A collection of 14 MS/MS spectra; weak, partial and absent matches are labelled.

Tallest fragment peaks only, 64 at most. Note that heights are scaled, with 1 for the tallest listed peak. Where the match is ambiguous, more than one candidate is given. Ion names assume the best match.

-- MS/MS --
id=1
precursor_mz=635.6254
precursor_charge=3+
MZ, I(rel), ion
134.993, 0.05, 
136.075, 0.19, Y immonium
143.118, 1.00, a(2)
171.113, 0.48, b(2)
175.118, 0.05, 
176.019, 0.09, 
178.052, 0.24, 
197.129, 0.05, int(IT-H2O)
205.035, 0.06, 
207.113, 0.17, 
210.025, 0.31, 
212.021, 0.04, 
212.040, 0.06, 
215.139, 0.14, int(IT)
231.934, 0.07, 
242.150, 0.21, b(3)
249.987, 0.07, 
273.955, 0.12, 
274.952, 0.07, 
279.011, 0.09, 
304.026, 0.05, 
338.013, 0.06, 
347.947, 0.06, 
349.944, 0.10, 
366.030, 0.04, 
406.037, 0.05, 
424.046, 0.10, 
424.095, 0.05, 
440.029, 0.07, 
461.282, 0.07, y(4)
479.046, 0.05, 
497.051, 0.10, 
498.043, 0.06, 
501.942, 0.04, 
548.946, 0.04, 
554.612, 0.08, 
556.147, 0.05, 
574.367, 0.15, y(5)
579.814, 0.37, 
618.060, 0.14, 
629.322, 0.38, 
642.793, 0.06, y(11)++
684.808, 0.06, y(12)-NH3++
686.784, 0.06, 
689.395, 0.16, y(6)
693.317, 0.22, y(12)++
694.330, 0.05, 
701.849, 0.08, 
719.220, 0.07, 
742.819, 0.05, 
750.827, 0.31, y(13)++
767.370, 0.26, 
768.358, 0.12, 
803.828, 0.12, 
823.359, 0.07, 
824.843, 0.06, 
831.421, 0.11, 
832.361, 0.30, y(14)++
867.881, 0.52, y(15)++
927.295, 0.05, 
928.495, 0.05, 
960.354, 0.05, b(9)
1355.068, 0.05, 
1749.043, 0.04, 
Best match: GLAYDTSDDQQDITRGK with a sodium ion in place of a proton (+21.982 Da); the site is not settled (confidence 0.90)

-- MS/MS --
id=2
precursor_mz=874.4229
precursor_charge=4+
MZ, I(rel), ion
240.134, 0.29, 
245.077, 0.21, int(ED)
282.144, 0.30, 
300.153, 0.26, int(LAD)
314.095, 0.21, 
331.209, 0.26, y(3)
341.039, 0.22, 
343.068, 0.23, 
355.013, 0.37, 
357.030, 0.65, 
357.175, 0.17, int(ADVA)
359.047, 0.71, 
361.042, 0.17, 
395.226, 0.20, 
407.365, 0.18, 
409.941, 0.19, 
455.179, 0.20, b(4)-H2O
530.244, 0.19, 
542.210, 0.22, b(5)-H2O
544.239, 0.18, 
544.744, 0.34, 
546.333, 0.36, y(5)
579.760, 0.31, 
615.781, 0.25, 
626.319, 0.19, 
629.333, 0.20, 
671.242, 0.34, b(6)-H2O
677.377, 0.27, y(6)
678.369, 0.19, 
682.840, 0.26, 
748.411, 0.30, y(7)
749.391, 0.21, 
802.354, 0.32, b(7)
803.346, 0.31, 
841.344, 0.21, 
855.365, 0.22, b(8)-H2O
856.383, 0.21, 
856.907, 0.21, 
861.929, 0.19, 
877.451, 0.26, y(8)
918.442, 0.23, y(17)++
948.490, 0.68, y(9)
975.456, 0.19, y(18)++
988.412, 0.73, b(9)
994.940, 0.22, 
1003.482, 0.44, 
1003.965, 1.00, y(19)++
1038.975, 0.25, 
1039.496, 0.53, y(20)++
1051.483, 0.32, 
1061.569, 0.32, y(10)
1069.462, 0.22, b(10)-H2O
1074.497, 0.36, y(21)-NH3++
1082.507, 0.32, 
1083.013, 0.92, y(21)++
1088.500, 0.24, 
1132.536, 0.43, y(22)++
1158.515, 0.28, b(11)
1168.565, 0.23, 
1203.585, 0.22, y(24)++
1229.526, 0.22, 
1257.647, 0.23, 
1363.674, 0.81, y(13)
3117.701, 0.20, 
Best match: EVEDSELADVAAVSAGNN[Deamidated]DEIGNMIAEAMSKVGR with an M+2 precursor (confidence 0.65); EVEDSELADVAAVSAGN[Deamidated]NDEIGNMIAEAMSKVGR with an M+2 precursor (confidence 0.15); EVEDSELADVAAVSAGNNDEIGN[Deamidated]MIAEAMSKVGR with an M+2 precursor (confidence 0.10)

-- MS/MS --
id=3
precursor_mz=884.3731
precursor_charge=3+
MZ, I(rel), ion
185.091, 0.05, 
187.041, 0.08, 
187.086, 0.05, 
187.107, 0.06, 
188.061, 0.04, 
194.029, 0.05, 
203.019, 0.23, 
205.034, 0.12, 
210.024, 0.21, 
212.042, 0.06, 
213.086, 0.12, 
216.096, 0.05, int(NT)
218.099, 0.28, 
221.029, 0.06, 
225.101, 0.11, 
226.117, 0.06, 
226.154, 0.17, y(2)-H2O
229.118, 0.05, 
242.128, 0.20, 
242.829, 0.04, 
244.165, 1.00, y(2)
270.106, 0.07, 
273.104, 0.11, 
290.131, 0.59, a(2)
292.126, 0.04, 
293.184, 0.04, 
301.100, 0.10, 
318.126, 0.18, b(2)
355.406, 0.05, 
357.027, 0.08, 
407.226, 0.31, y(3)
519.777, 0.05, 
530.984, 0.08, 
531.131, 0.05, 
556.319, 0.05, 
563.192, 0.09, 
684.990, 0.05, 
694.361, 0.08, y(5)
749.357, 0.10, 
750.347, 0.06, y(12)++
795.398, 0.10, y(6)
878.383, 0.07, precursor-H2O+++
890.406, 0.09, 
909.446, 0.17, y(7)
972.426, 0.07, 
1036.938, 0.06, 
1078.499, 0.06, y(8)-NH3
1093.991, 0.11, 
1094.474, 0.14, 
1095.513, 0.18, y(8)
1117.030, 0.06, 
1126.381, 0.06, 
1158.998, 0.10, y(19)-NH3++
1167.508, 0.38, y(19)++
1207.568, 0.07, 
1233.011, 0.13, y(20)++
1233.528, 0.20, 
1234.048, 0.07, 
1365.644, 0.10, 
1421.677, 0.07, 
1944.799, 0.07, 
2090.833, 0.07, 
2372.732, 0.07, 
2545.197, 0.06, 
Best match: WMFDEEEANGPDIWNTTWYPK + a sodium ion in place of a proton (+21.982 Da) (site open) (confidence 0.40)

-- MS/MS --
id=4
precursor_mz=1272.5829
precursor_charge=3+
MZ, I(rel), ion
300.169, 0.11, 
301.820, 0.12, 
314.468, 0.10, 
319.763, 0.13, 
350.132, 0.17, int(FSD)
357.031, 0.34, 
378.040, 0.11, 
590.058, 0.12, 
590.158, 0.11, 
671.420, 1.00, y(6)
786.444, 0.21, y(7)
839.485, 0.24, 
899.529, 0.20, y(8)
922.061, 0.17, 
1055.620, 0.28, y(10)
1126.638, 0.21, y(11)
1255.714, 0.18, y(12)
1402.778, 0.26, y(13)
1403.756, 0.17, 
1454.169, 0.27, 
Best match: IM[Oxidation]FSDWEN[Deamidated]GYNAMTDTYENLFEAGVIDPAKVTR with an M+1 precursor (confidence 0.40); IM[Oxidation]FSDWENGYN[Deamidated]AMTDTYENLFEAGVIDPAKVTR with an M+1 precursor (confidence 0.10); IM[Oxidation]FSDWENGYNAMTDTYEN[Deamidated]LFEAGVIDPAKVTR with an M+1 precursor (confidence 0.05)

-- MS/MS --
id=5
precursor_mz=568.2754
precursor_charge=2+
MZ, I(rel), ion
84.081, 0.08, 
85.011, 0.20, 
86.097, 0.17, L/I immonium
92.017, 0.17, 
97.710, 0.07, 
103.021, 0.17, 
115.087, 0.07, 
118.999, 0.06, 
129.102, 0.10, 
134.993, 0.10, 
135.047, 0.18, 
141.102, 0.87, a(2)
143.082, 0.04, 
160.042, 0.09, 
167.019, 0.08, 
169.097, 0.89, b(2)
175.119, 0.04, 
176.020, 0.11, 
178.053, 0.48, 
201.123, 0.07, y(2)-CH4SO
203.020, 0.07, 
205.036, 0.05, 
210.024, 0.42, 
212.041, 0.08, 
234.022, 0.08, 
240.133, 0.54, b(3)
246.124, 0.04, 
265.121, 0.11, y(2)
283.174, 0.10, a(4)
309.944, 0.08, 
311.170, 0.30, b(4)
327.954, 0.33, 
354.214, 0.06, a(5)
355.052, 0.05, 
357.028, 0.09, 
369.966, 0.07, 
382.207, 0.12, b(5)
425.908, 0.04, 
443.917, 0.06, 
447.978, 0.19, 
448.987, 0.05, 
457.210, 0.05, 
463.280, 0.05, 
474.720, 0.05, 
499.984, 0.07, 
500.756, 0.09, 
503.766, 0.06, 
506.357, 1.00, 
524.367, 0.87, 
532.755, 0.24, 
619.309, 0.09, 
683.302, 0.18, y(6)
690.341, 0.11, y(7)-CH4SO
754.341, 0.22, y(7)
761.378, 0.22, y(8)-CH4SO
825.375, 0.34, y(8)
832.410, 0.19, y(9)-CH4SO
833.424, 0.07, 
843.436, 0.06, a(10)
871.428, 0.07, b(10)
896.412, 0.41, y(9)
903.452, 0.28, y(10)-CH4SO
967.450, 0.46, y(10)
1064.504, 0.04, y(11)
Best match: APAAAAPEGLM[Oxidation]V and a sodium ion in place of a proton (+21.982 Da), position not fixed by the fragments (confidence 0.90)

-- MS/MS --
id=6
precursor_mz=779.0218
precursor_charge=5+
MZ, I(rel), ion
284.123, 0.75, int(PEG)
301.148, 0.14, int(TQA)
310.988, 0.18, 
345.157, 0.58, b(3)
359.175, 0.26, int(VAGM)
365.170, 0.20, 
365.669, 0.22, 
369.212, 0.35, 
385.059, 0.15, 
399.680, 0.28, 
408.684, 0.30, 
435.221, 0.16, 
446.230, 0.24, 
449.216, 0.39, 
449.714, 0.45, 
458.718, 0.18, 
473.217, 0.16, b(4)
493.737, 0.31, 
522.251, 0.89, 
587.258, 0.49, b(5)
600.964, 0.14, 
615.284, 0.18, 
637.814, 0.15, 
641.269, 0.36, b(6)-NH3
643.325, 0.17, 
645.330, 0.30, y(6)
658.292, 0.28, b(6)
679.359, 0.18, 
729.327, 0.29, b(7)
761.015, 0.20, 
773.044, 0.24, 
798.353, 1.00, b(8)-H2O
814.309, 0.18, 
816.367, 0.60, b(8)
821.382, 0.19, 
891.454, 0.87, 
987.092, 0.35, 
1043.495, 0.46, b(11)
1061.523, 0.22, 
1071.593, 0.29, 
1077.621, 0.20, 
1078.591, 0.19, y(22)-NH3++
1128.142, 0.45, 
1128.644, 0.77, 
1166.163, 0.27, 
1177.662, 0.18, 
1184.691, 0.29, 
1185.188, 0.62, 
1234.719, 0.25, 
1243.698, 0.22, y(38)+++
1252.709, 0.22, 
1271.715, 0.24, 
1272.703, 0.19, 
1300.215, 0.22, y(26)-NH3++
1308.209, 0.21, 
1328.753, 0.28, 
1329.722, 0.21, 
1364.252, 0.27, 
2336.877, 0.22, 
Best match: C[Carbamidomethyl]ALQNAASVAGMVLTTQAIVVDKPKPKAPAAAAPEGLMV with an M+2 precursor (confidence 0.60)

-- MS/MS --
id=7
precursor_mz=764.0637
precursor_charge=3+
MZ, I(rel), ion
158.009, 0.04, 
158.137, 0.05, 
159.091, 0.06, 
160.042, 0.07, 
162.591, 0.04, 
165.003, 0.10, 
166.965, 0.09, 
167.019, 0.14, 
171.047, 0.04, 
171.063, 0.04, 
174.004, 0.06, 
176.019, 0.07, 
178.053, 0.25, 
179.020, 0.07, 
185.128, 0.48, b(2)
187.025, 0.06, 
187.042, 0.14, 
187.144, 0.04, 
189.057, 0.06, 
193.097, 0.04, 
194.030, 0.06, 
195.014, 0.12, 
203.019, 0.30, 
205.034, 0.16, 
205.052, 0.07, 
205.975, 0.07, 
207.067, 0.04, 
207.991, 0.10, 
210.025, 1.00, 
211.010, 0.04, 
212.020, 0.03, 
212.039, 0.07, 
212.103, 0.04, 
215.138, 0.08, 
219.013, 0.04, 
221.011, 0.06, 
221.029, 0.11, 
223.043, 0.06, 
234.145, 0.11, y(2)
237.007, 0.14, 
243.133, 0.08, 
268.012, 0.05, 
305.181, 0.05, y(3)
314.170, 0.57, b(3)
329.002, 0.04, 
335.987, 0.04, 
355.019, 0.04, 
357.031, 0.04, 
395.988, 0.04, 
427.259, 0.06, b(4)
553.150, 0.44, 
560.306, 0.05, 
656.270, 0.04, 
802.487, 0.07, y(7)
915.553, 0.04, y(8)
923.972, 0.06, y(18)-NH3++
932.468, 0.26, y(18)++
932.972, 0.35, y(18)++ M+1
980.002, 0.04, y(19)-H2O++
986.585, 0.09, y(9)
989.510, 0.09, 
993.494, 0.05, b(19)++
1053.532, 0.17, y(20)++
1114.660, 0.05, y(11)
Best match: AIELPNAMENAGAALIREVASK and a sodium ion in place of a proton (+21.982 Da), position not fixed by the fragments (confidence 0.40)

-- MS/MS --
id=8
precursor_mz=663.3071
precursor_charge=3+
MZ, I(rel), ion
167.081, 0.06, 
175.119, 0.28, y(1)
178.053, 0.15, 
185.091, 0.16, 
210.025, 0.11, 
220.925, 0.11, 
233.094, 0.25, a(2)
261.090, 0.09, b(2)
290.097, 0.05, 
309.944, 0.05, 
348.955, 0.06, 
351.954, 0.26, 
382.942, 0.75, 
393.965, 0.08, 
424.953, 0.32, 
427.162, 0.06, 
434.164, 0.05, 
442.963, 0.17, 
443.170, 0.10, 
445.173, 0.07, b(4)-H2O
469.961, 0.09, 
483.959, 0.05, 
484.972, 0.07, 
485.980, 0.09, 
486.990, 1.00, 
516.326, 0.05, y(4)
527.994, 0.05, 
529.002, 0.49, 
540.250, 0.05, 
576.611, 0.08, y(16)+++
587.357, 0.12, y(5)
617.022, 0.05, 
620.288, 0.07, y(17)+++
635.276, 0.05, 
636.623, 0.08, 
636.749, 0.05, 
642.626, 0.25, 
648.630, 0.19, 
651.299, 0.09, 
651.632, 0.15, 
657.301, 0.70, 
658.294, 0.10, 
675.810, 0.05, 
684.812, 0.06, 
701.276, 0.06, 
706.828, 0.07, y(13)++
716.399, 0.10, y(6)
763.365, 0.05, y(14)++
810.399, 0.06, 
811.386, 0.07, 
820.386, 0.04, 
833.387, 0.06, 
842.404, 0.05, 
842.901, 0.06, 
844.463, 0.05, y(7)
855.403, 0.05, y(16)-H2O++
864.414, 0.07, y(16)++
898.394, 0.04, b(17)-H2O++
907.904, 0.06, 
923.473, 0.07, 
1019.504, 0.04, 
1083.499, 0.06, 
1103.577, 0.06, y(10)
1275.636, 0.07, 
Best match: EMTTIVGDGTTQEAVNKR with a calcium ion in place of two protons (+37.947 Da); the site is not settled (confidence 0.90)

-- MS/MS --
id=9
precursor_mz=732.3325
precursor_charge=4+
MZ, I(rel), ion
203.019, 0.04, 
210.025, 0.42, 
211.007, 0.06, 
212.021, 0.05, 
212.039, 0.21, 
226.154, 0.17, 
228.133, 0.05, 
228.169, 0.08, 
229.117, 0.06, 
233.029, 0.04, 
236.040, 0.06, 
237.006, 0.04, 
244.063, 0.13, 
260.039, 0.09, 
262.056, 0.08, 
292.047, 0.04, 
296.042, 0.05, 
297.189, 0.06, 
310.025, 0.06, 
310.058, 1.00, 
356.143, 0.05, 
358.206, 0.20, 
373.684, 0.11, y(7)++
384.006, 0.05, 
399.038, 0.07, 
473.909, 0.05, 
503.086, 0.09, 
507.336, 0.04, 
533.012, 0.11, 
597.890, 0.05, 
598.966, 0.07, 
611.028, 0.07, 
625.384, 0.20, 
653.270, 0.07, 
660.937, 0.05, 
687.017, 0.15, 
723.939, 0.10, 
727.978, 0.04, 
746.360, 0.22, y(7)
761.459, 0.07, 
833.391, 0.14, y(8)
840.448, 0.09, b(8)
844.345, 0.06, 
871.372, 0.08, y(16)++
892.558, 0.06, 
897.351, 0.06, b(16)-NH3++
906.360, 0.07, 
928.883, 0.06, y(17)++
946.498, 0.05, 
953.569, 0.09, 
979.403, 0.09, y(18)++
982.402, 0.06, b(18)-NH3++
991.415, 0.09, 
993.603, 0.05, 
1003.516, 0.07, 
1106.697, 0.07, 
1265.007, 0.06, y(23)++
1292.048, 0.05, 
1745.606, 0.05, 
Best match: GIVKPEESETDEDDLDLGISPNATSEK with a potassium ion in place of a proton (+37.956 Da) (unlocalised) (confidence 0.40)

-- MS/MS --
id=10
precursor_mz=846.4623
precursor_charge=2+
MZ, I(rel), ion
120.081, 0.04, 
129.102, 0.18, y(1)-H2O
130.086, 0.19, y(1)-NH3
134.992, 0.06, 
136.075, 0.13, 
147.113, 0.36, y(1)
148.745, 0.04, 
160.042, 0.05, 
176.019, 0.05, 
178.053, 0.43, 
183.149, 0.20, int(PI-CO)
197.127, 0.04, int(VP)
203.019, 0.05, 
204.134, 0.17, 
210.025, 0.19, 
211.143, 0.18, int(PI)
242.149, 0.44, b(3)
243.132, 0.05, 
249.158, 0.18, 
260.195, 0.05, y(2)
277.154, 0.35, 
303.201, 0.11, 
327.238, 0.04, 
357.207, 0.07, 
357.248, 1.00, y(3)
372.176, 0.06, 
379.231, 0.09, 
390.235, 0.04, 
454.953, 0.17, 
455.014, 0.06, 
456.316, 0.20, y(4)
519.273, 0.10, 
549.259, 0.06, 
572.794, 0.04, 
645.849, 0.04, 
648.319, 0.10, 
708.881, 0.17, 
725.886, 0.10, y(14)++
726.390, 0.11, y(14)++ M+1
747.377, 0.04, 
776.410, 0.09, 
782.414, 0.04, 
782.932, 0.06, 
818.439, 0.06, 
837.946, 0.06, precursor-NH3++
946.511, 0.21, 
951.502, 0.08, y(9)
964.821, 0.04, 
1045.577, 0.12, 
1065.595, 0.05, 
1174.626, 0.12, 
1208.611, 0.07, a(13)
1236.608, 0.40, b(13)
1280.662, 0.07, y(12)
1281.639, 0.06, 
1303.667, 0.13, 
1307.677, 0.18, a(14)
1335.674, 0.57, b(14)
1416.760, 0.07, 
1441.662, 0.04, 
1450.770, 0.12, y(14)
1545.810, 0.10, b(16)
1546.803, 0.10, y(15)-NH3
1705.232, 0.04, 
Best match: GAIIGDTIVSGTEVPIK with a sodium ion in place of a proton (+21.982 Da); the site is not settled (confidence 0.40)

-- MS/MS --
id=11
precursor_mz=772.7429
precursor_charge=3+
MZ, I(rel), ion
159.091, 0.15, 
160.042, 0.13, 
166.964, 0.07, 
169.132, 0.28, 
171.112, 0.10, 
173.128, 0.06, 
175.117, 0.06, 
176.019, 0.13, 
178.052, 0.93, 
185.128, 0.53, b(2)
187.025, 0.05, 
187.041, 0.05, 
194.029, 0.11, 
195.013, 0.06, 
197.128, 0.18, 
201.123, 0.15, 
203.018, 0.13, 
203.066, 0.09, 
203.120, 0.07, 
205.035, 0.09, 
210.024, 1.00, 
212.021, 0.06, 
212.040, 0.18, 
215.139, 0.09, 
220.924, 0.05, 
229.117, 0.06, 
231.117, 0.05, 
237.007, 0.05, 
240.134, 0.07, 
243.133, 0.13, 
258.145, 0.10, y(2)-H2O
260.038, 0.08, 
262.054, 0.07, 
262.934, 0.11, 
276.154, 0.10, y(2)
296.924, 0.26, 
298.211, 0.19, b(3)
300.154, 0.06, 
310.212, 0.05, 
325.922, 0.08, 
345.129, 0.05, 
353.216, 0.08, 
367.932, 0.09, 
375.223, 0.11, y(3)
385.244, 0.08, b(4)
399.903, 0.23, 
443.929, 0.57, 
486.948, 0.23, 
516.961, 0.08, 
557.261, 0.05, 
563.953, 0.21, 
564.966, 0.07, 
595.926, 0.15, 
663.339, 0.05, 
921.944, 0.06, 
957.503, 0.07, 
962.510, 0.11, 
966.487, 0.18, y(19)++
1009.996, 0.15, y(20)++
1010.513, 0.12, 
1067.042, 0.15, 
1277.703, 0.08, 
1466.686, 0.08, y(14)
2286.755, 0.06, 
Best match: ALLSPAALIAQNAGVEGEVVVEK + a calcium ion in place of two protons (+37.947 Da) (site open) (confidence 0.40)

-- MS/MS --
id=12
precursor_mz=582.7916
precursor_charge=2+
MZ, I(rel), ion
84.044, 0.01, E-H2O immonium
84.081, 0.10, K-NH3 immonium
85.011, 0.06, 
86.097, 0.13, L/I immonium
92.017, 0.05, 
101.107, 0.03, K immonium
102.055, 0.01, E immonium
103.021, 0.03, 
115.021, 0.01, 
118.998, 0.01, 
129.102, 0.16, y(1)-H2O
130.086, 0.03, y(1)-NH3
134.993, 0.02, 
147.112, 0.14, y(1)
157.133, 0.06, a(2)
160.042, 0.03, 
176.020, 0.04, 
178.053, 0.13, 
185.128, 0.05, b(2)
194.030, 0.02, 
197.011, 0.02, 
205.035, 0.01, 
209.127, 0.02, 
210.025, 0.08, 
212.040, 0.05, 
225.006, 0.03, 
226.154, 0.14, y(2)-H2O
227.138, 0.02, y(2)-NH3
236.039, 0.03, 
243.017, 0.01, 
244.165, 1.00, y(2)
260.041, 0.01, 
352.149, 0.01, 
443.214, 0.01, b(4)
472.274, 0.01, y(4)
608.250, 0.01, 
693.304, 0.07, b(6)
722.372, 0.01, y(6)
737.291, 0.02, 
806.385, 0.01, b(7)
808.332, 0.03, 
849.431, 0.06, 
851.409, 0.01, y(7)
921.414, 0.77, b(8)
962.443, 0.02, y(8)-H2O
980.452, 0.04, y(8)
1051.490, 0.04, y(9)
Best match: LAEEIDIDPK with a sodium ion in place of a proton (+21.982 Da); the site is not settled (confidence 0.90)

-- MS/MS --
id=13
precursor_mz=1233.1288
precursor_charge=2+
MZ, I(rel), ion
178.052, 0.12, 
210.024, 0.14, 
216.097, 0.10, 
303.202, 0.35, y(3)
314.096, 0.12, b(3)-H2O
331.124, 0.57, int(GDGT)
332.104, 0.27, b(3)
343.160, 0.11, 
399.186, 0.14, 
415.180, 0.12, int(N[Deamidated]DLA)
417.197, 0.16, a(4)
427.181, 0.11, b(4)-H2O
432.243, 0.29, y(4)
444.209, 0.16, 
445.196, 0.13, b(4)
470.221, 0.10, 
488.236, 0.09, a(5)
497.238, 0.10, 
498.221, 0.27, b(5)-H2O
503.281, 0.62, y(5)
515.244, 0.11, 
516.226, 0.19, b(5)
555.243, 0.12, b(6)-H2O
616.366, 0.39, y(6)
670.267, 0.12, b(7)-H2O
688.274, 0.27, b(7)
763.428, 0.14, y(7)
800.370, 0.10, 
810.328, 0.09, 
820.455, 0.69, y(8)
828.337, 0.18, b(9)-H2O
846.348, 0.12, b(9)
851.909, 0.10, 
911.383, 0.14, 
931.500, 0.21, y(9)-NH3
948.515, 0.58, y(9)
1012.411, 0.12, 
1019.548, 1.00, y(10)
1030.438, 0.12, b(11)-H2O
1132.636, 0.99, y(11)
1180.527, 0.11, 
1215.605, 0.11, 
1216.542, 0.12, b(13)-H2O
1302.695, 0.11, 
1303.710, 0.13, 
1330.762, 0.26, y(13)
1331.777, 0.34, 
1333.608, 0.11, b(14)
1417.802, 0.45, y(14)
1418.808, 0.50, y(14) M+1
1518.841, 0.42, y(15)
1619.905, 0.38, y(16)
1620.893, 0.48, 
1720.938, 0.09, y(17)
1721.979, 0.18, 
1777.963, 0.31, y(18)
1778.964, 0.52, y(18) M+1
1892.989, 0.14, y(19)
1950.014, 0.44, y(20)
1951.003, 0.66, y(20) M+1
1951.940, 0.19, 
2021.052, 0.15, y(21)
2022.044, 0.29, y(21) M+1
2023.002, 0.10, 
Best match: TN[Deamidated]DLAGDGTTTSVVLAQGFIAEGVK (confidence 0.65)

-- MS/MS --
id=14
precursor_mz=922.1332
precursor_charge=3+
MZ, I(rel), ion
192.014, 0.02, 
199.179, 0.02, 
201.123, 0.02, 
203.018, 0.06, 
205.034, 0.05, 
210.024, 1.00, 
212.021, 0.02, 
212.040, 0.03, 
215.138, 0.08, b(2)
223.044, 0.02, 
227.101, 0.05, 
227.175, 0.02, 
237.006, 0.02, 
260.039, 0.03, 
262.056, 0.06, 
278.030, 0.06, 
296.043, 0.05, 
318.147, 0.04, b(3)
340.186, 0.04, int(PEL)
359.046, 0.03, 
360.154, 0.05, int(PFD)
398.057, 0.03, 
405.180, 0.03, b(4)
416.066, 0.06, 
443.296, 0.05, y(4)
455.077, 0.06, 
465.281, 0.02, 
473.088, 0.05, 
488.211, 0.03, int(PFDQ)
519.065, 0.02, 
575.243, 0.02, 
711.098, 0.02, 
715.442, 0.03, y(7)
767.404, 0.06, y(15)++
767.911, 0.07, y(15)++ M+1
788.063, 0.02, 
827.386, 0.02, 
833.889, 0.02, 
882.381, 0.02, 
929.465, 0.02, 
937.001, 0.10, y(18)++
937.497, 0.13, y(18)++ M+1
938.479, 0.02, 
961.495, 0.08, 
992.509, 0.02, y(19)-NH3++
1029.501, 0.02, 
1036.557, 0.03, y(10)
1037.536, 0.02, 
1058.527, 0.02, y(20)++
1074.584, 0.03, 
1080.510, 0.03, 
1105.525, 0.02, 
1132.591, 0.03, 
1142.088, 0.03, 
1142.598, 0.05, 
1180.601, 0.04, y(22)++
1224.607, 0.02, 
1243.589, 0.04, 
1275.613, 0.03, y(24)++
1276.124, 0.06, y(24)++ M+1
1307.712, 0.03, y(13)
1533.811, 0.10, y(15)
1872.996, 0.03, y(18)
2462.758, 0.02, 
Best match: TLCSPFDQPELPEGTLCFASGKPAKK (confidence 0.90)
Molecular formula: C123H194N30O38S2

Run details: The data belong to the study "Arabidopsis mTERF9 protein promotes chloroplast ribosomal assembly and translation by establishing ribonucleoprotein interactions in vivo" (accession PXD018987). The sample originates from Arabidopsis thaliana. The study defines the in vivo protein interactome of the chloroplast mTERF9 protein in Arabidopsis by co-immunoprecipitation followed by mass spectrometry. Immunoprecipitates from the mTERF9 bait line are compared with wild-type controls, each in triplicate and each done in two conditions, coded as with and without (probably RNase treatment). Peptides were produced with trypsin as the protease. The data come from Q Exactive.